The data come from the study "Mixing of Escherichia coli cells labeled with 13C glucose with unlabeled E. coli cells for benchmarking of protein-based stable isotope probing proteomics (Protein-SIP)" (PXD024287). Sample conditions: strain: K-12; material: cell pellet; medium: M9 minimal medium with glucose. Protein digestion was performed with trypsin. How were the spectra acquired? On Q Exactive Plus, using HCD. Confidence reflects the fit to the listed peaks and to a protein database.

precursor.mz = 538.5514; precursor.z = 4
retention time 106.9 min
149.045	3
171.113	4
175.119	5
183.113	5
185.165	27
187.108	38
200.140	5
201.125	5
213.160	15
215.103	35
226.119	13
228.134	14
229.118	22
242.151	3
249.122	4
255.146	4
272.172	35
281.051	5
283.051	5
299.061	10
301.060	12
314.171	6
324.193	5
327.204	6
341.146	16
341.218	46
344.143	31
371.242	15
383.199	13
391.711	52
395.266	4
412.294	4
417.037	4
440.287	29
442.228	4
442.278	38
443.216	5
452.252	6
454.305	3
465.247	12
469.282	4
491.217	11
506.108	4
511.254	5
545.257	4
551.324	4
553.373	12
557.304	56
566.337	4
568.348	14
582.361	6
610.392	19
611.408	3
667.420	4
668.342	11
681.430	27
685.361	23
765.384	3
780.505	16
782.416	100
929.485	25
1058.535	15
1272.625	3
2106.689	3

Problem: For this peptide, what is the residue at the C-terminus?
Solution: Arginine (R).

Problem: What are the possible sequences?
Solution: IVQVIGAVVDVEFPQDAVPR, high

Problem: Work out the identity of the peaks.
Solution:
mz,ion
171.11,internal IG
175.12,y1
185.17,a2
187.11,internal VD-CO
200.14,internal VQ-CO
201.13,internal VE-CO
213.16,b2
215.10,internal VD
226.12,internal PQ
228.13,internal VQ
229.12,internal VE
242.15,internal IGA
255.15,y2-NH3
272.17,y2
314.17,internal VVD
324.19,b3-NH3
327.20,internal VQV
341.15,internal PQD
341.22,b3
344.14,internal DVE
371.24,y3
383.20,y7-NH3++
391.71,y7++
412.29,a4
440.29,b4
442.28,y4
443.22,internal VDVE
465.25,y8++
491.22,internal DVEF
511.25,internal PQDAV
553.37,b5
557.30,y5
610.39,b6
668.34,y6-NH3
681.43,b7
685.36,y6
765.38,y7-NH3
780.51,b8
782.42,y7
929.49,y8
1058.54,y9
1272.63,y11